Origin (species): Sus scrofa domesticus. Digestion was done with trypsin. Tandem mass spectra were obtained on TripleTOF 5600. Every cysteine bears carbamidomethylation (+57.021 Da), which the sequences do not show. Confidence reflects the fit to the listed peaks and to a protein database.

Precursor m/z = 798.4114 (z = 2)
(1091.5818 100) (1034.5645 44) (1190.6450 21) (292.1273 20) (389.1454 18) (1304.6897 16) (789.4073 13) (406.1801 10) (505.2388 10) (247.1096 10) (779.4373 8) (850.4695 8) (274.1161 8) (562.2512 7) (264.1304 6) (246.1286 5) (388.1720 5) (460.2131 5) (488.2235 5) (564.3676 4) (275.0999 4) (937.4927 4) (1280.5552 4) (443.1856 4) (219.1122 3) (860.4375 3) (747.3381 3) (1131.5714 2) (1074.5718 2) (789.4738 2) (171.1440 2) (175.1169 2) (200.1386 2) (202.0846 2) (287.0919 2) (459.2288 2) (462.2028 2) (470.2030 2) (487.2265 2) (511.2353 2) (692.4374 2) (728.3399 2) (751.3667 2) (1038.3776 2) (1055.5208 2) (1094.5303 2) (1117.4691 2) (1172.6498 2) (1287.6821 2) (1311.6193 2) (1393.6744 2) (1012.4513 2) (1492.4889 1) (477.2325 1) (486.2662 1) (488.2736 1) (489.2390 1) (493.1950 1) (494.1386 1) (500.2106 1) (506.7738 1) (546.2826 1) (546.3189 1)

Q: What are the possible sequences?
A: QYNVGPSASQYLLR
Confidence: 99%
Runners-up: n/a

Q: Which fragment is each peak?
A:
175.1169  y1
779.4373  y6
850.4695  y7
937.4927  y8
1034.5645  y9
1091.5818  y10
546.2826  y10²⁺
1190.6450  y11
1304.6897  y12
292.1273  b2
406.1801  b3
505.2388  b4
562.2512  b5
1074.5718  y10-NH3
1172.6498  y11-H2O
1287.6821  y12-NH3
274.1161  b2-H2O
275.0999  b2-NH3
389.1454  b3-NH3
487.2265  b4-H2O
488.2235  b4-NH3
728.3399  b7-H2O
264.1304  a2
789.4073  parent-H2O²⁺

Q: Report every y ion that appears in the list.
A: y1, y6, y7, y8, y9, y10, y11 and y12.

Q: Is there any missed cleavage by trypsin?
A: No site was missed.

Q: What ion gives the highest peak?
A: The m/z 1091.5818 peak is y10, meaning the last 10 residues (GPSASQYLLR), charge 1+.